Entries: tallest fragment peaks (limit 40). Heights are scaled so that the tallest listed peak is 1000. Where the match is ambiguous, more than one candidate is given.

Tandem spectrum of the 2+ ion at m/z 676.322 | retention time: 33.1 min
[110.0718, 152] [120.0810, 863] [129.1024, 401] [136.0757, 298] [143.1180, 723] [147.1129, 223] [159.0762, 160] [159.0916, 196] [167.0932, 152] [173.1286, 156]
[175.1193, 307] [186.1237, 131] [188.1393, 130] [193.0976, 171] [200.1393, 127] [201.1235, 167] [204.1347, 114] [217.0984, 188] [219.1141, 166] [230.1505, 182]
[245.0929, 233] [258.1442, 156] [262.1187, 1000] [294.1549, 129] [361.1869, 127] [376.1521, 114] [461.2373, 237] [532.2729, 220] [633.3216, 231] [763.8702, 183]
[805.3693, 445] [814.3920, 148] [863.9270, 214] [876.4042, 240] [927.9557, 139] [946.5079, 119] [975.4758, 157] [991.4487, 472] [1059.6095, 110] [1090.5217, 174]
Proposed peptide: FNVWD[+57.0215]TAGQEK
Confidence in the match: 90%
Alternatives: none found
Modifications: carbamidomethylation on D5 | Explained intensity: 51% | Cleavages seen: 7 of 10 | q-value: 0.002
Identified fragments: 120.0810 F immonium, 129.1024 y1-18, 147.1129 y1, 159.0916 W immonium, 245.0929 b2-17, 258.1442 y2-18, 262.1187 b2, 361.1869 b3, 461.2373 y4, 532.2729 y5, 633.3216 y6, 805.3693 y7, 991.4487 y8, 1090.5217 y9

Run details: Sample from Equus caballus. The sample: material: embryo (conceptus). Protease used: trypsin. MS2 spectra: HCD, acquired on Q Exactive HF.